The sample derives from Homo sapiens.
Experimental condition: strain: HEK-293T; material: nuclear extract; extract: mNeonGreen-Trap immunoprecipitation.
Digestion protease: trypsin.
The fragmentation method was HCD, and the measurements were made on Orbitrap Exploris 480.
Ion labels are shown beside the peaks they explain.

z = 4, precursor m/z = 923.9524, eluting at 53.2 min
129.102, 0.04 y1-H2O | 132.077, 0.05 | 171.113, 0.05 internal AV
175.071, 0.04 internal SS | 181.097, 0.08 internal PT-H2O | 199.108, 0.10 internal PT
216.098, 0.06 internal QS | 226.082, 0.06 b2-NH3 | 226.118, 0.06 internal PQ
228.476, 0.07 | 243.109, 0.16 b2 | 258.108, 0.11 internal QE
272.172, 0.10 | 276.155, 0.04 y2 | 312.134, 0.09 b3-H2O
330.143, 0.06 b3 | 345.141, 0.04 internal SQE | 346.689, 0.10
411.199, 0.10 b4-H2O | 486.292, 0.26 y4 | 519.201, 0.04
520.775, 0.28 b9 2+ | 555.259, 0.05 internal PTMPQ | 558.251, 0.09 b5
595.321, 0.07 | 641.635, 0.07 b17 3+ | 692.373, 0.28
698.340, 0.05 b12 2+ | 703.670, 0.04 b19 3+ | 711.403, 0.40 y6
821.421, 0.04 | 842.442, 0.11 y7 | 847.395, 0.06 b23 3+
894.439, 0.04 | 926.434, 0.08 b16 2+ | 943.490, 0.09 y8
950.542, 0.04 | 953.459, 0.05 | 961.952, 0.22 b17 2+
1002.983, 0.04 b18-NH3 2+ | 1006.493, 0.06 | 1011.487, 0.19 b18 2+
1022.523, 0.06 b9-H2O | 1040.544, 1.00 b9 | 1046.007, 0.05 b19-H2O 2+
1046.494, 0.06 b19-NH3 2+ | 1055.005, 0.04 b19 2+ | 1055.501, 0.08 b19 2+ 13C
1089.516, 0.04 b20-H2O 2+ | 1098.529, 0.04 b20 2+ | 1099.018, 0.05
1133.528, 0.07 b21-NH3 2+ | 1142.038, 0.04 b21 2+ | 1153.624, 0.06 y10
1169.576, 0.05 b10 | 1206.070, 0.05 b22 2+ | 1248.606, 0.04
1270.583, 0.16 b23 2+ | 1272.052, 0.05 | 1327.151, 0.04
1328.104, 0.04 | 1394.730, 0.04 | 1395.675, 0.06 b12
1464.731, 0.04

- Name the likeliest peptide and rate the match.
  NQSVEPKKEEPEPETEAVSSSQEIPTMPQPIEK, 99%

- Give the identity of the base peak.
  Assignment for m/z 1040.544: b9, i.e. the first 9 residues (NQSVEPKKE), charge 1+.

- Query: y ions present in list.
  y2, y4, y6, y7, y8 and y10.

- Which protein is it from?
  Zinc finger MYND domain-containing protein 11 (ZMYND11, Q15326), residues 401 to 433.